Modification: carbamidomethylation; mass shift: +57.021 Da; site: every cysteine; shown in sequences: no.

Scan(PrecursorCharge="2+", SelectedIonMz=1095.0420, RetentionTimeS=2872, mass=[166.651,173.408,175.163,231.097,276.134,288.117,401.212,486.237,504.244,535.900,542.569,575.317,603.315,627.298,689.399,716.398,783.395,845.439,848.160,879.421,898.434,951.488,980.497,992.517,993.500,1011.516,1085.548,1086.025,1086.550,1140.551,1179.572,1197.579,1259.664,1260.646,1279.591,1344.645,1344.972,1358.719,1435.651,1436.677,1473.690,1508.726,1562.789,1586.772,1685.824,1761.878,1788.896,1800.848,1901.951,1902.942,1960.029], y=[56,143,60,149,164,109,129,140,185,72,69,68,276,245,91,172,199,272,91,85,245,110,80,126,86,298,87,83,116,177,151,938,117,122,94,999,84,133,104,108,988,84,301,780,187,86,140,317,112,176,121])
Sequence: FGALDVLEFGELDRPELGPD
Confidence in the match: 0.99
Monoisotopic mass: 2188.0688 Da
Error: +0.3 ppm
Share of listed intensity explained: 79%
Protein: Zinc-type alcohol dehydrogenase-like protein (FEAC_15920, A0A0D8FTQ5)
Protein positions: 9-28
Taxon: Ferrimicrobium acidiphilum
Measured neutral mass: 2188.069 Da
Cleavage: one end was not made by the enzyme
Residues the ladder does not order: F1-A3, P15-E16, P19-D20
Peak labels: 231.097 -> y2 | 276.134 -> b3 | 288.117 -> y3 | 486.237 -> b5-18 | 504.244 -> b5 | 575.317 -> a6 | 603.315 -> b6 | 627.298 -> y6 | 716.398 -> b7 | 783.395 -> y7 | 845.439 -> b8 | 898.434 -> y8 | 951.488 -> b17^2+ | 992.517 -> b9 | 993.500 -> y9-18 | 1011.516 -> y9 | 1086.025 -> prec-18^2+ | 1140.551 -> y10 | 1179.572 -> y11-18 | 1197.579 -> y11 | 1344.645 -> y12 | 1473.690 -> y13 | 1562.789 -> b14 | 1586.772 -> y14 | 1685.824 -> y15 | 1788.896 -> b16 | 1800.848 -> y16 | 1901.951 -> b17 | 1902.942 -> b17 isotope

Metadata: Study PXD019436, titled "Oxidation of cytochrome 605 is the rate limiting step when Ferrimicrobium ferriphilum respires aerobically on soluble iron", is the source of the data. The material is from Ferrimicrobium acidiphilum DSM 19497. Sample conditions: strain: DSM 19497; material: cells. Protease used: trypsin. Tandem mass spectra were obtained on Orbitrap Fusion by means of HCD fragmentation.